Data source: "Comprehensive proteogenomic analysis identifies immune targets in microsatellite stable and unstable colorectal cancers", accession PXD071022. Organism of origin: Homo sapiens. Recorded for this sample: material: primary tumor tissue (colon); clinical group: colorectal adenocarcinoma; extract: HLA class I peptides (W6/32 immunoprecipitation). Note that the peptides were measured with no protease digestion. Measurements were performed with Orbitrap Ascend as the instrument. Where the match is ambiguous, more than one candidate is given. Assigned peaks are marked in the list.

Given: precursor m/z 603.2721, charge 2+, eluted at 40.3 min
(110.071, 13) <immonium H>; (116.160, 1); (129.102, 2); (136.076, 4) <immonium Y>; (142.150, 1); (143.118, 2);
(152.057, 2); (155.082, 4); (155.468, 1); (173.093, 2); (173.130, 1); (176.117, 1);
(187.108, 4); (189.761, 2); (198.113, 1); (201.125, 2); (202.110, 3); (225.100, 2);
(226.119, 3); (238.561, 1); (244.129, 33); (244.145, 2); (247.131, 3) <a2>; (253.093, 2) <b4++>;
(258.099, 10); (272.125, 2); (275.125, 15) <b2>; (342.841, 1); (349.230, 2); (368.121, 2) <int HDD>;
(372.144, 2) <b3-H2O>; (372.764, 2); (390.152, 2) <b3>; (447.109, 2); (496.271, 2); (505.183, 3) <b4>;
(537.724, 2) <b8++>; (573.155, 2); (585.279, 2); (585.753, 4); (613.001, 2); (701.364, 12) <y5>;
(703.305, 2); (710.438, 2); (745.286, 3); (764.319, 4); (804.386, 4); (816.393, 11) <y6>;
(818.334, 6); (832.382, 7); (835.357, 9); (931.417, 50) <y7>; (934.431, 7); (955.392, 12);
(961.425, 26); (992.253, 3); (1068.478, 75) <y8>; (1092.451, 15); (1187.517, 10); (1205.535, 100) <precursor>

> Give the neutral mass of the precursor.
That works out to 1204.530 Da: (m/z − 1.00728) × 2.

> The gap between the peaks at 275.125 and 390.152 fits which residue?
The peaks are 115.027 apart, matching aspartate (D) with residue mass 115.027.

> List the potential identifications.
HHDDYYSRL
Confidence: 99%